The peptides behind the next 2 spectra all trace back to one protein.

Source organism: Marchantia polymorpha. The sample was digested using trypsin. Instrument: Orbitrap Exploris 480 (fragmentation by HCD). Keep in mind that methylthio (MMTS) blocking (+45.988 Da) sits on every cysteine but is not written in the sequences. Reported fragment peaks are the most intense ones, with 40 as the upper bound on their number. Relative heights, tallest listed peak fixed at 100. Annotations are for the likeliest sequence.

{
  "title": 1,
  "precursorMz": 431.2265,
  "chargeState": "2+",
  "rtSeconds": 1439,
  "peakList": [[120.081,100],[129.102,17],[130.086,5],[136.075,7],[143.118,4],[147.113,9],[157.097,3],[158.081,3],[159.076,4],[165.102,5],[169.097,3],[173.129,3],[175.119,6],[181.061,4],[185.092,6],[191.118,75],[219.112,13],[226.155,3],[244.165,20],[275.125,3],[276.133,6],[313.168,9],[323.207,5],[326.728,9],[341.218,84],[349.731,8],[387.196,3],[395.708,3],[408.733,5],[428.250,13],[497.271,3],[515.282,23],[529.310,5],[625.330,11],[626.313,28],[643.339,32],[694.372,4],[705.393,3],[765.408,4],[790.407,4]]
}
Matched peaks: y1+ +K at 147.113 | y2+ +P at 244.165 | y3+ +P at 341.218 | y4+ +S at 428.250 | y5+ +S at 515.282 | y6+ +Q at 643.339 | y7+ +F at 790.407 | y7++ at 395.708 | b2+ +AF at 219.112 | y1-H2O+ at 129.102 | y1-NH3+ at 130.086 | y2-H2O+ at 226.155 | y3-H2O+ at 323.207 | y5-H2O+ at 497.271 | y6-H2O+ at 625.330 | y6-NH3+ at 626.313 | y6-H2O++ at 313.168 | y7-NH3++ at 387.196 | a2+ at 191.118 | internal SP-CO at 157.097 | internal SP at 185.092 | internal FQ at 276.133 | imm F at 120.081
Leading candidate: AFQSSPPK
Match probability: 99%
Alternatives: nothing close

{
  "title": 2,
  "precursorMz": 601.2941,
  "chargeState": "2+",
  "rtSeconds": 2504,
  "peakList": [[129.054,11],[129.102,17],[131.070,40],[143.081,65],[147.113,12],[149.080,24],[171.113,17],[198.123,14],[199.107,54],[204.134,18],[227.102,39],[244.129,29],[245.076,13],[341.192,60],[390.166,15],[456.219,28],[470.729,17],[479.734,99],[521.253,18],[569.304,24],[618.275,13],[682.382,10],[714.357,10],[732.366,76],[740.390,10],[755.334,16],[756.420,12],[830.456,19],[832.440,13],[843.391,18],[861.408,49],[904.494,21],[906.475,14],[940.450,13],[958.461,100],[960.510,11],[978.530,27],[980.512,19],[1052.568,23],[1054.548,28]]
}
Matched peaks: y1+ +K at 147.113 | y2+ +G at 204.134 | y3+ +H at 341.192 | y4+ +D at 456.219 | y5+ +I at 569.304 | y6+ +Y at 732.366 | y8+ +PE at 958.461 | y8++ at 479.734 | b2+ +AA at 143.081 | b3+ +T at 244.129 | y1-H2O+ at 129.102 | y6-H2O+ at 714.357 | y8-H2O+ at 940.450 | y8-H2O++ at 470.729 | y9-H2O++ at 521.253 | b8-H2O+ at 843.391 | internal TP-CO at 171.113 | internal TP at 199.107 | internal PE at 227.102 | internal PEY at 390.166 | internal PEYID at 618.275 | internal PEYIDH at 755.334
Leading candidate: AATPEYIDHGK
Match probability: 99%
Alternatives: nothing close

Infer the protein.
LysM domain-containing protein (AXG93_4448s1050, A0A176VD03).